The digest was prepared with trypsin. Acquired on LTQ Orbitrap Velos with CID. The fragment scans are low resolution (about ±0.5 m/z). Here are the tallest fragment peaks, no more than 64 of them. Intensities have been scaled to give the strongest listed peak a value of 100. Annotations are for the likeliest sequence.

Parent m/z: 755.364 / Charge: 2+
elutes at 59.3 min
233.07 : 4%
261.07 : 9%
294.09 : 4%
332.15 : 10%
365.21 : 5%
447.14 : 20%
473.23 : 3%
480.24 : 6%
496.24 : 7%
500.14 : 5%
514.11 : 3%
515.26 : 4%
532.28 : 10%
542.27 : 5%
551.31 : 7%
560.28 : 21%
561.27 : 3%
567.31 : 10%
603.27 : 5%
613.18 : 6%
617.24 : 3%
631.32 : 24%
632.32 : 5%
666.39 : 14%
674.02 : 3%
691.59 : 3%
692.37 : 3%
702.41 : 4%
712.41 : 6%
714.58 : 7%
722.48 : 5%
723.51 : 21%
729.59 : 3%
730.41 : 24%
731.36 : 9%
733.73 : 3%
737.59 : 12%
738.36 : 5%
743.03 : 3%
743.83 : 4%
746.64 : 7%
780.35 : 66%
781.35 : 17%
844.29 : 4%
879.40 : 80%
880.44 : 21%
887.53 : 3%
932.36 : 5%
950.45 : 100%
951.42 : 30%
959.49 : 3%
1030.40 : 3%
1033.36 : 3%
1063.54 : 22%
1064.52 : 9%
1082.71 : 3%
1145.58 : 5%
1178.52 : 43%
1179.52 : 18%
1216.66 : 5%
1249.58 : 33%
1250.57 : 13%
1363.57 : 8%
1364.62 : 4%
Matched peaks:
294.09,y2
365.21,y3
480.24,y4
551.31,y5
666.39,y6
780.35,y7
879.40,y8
950.45,y9
1063.54,y10
1178.52,y11
1249.58,y12
261.07,b2
332.15,b3
447.14,b4
560.28,b5
631.32,b6
730.41,b7
844.29,b8
959.49,b9
1030.40,b10
1145.58,b11
1216.66,b12
1363.57,b13
932.36,y9-18
542.27,b5-18
712.41,b7-18
233.07,a2
603.27,a6
702.41,a7
532.28,a5 or y10^2
561.27,b5 iso1
632.32,b6 iso1
731.36,b7 iso1
781.35,y7 iso1
880.44,y8 iso1
951.42,y9 iso1
1064.52,y10 iso1
1179.52,y11 iso1
1250.57,y12 iso1
1364.62,b13 iso1
Best match: M(+15.99)LADLAVNDADAFK
Match confidence: 0.99
Modifications: oxidation on M1
Chemical formula: C65H104N16O23S
Theoretical neutral mass: 1508.7181 Da
Intensity explained: 84%
Bonds covered: 12 of 13
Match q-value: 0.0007
Residues the ladder does not order: M1-L2